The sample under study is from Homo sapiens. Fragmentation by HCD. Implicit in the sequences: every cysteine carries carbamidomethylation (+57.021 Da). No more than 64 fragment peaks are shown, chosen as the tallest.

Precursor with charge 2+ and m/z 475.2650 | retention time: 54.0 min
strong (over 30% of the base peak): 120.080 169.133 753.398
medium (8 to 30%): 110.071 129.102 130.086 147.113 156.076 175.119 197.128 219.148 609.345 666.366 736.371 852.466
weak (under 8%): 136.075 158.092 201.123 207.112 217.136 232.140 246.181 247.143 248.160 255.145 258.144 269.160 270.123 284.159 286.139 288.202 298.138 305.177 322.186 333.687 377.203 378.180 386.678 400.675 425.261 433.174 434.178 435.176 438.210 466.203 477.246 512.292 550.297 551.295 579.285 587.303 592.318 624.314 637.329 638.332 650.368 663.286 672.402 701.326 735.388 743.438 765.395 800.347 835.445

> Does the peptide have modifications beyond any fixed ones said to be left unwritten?
None to report.

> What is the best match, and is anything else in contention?
  PVSGPSHLR, 0.99

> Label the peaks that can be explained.
ion	m/z
H immonium	110.071
y1-NH3	158.092
a2	169.133
y1	175.119
b2	197.128
b3	284.159
y2	288.202
y5^2+	305.177
y6^2+	333.687
y7^2+	377.203
y3	425.261
y4	512.292
y5-NH3	592.318
y5	609.345
y6	666.366
y7-H2O	735.388
y7-NH3	736.371
y7	753.398
y8-NH3	835.445
y8	852.466

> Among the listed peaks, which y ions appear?
y1, y2, y3, y4, y5, y6, y7 and y8.